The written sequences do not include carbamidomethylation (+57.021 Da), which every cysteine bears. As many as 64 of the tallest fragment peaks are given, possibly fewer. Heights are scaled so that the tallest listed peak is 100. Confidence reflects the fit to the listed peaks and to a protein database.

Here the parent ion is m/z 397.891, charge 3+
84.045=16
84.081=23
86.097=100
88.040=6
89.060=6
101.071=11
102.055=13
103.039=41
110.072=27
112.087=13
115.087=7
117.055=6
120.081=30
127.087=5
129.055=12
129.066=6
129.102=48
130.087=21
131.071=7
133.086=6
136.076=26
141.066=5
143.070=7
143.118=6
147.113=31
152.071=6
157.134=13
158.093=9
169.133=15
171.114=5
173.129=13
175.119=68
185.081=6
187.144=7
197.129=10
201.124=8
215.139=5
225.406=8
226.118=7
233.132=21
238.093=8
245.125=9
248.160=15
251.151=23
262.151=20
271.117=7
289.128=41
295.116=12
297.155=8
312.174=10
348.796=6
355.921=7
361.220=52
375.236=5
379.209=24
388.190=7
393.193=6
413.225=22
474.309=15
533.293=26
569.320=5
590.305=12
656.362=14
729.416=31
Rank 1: IHQPNQIVSR
Confidence: confident, 99%
Molecular formula: C51H86N18O15
Calculated mass: 1190.6520 Da
Protein: Serine/threonine-protein kinase TOR2 (TOR2, P32600)
Species: Saccharomyces cerevisiae
Order taken from the database: I1-H2, P4-N5
Ion assignments: 86.10 = immonium L/I; 175.12 = y1; 361.22 = y3; 110.07 = immonium H; 379.21 = b3; 251.15 = b2; 262.15 = y2; 84.05 = immonium Q-NH3; 474.31 = y4; 112.09 = immonium R-NH3; 590.31 = b5; 101.07 = immonium Q; 245.13 = y2-NH3; 158.09 = y1-NH3

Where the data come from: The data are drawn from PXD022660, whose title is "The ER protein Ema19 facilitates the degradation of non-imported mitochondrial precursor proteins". Organisms in this study: Chlamydomonas reinhardtii and Saccharomyces cerevisiae. Conditions of this sample: material: cell lysate; medium: full medium with 2% glucose; extract: GFP-Trap co-immunoprecipitation, on-bead tryptic digest. Proteins were proteolysed with trypsin. What were the spectra measured on? Q Exactive HF. Note that fragments of known charge are reported as if singly charged.